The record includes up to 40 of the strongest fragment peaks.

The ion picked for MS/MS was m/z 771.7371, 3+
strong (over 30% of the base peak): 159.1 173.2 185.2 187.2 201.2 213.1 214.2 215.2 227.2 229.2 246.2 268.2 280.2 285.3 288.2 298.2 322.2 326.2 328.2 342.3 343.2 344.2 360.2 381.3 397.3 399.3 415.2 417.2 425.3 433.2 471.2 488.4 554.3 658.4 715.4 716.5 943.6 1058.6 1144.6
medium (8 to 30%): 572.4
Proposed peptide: ETIVEVPTVTWDDIGGLQNVK
Reliability: 99%
Modified residues: none | Formula: C103H165N25O35 | Backbone bonds with an ion: 9 of 20 | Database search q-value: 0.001 | Protein's organism: Apis mellifera | Stretches of unproven order: E1-I3, V4-E5, V6-W11, D13-I14, G16-L17, V20-K21
Marked peaks: imm. W 159.1 | y2 246.2 | y3-H2O 342.3 | b3 344.2 | y3 360.2 | y4 488.4 | b5 572.4 | y6 658.4 | y7 715.4 | y7 13C 716.5 | y9 943.6 | y10 1058.6

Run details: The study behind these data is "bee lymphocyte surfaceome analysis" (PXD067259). organism=Apis mellifera. Protein cleavage by trypsin. The fragmentation method was HCD, and the measurements were made on Orbitrap Exploris 240. Expect fragment mass errors of up to 0.5 m/z.